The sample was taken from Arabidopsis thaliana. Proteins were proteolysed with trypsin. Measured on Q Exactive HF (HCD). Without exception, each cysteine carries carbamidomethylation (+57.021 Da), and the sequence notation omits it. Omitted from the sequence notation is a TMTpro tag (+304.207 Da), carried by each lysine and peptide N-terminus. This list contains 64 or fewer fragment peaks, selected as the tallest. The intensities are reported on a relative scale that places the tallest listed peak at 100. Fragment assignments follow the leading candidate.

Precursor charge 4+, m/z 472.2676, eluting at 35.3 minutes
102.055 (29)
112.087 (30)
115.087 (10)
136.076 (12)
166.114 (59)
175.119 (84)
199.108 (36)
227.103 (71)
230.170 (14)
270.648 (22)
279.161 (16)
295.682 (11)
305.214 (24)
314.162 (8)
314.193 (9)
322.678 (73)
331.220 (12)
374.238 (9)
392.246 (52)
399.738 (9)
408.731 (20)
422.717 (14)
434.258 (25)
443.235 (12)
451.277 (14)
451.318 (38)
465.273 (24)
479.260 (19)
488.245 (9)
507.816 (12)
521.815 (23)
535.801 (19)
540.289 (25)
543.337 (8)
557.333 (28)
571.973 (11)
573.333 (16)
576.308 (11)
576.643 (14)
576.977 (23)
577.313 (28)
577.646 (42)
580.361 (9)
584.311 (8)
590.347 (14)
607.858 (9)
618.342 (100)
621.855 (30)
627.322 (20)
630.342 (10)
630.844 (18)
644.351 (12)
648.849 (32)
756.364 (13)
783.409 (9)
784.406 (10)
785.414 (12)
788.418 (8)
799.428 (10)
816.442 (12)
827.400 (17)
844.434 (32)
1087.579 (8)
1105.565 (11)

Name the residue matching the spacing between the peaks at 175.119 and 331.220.
The peaks are 156.101 apart, matching arginine (R) with residue mass 156.101.

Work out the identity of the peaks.
102.055 is imm(E), 112.087 is imm(R-NH3), 166.114 is y2^2, 175.119 is y1, 199.108 is int(PE-CO), 227.103 is int(PE), 270.648 is y4-NH3^2, 279.161 is y4^2, 295.682 is b2^2, 305.214 is whole tag, 314.162 is y5-NH3^2, 314.193 is y2-NH3, 322.678 is y5^2, 331.220 is y2, 408.731 is b4^2, 422.717 is y7^2, 434.258 is b1, 443.235 is y3-NH3, 465.273 is b5^2, 479.260 is y8^2, 521.815 is b6^2, 535.801 is y9^2, 540.289 is y4-NH3, 557.333 is b7^2, 573.333 is b2-NH3, 621.855 is b8^2, 627.322 is y5-NH3, 644.351 is y5, 648.849 is y11^2, 756.364 is y6-NH3, 799.428 is b4-NH3, 827.400 is y7-NH3, 844.434 is y7

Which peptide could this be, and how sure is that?
ERPELLAESPERR
Reliability: 0.99

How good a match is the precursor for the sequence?
A theoretical m/z of 472.2658 puts the error at +3.7 ppm.

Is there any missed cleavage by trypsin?
After R12; 1 in total.

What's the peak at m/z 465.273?
m/z 465.273 is assigned as b5^2, that is, the first 5 residues (ERPEL), charge 2+.